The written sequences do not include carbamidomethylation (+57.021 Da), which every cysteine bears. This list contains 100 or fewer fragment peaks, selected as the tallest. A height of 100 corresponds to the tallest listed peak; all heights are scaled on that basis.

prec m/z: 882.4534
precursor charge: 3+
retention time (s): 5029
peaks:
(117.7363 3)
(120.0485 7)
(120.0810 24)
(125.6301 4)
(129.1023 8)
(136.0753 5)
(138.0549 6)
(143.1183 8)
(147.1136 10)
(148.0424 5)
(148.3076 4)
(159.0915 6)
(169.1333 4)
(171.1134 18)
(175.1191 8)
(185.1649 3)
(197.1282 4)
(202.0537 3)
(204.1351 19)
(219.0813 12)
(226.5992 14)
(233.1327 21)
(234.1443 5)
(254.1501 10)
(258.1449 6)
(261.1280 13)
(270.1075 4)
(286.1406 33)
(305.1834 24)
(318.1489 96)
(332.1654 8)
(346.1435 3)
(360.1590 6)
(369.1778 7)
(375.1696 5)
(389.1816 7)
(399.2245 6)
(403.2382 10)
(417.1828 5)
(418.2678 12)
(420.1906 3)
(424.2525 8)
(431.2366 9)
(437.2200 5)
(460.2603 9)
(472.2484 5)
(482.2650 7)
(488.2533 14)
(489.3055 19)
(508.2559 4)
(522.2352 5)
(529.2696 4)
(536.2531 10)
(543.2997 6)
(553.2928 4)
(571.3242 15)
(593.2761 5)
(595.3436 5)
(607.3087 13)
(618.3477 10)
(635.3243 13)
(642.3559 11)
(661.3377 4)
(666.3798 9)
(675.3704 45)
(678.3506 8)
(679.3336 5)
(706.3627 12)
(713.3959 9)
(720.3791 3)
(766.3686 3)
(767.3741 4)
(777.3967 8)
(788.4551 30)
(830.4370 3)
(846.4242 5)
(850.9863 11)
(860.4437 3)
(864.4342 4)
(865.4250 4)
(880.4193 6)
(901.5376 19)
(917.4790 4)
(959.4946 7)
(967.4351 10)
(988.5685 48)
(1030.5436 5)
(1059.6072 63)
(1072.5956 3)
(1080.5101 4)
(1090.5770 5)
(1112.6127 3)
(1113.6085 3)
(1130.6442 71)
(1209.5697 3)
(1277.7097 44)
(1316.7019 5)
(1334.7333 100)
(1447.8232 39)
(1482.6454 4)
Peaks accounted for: 147.1136 y1 | 234.1443 y2 | 679.3336 y7 | 766.3686 y8 | 967.4351 y10 | 1080.5101 y11 | 1209.5697 y12 | 1482.6454 y15 | 286.1406 b3 | 399.2245 b4 | 553.2928 b6 | 129.1023 y1-H2O | 375.1696 y8-NH3++ | 258.1449 a3
Candidates:
1. DGLLPGDVILAVDGTELSNSGSDSVSK: probable
PTMs: none; Formula: C111H185N29O45; Calculated mass: 2644.3079 Da; Mass error: +11.5 ppm; Intensity explained: 9%; Residues whose order the peaks leave open: D1-L3, P5-G6, D7-V12, D13-T15, S18-N19, G21-V25
Probably mixed in: VAM[+15.9949]IGFAASLLGEALTGK, 2+, precursor 882.99. Ions: 171.1134 b2 | 204.1351 y2 | 305.1834 y3 | 318.1489 b3 | 418.2678 y4 | 431.2366 b4 | 488.2533 b5 | 489.3055 y5 | 618.3477 y6 | 635.3243 b6 | 675.3704 y7 | 706.3627 b7 | 777.3967 b8 | 788.4551 y8 | 864.4342 b9 | 901.5376 y9 | 988.5685 y10 | 1059.6072 y11 | 1130.6442 y12 | 1277.7097 y13 | 1334.7333 y14 | 1447.8232 y15

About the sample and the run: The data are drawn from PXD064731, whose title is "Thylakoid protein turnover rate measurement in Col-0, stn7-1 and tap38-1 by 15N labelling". Sample species: Arabidopsis thaliana. Sample conditions: strain: Col-0; genotype: wild type; treatment: 15N metabolic labelling. The peptides come from proteins digested with trypsin. The peptide ions were fragmented by HCD; the mass spectrometer was Orbitrap Exploris 240.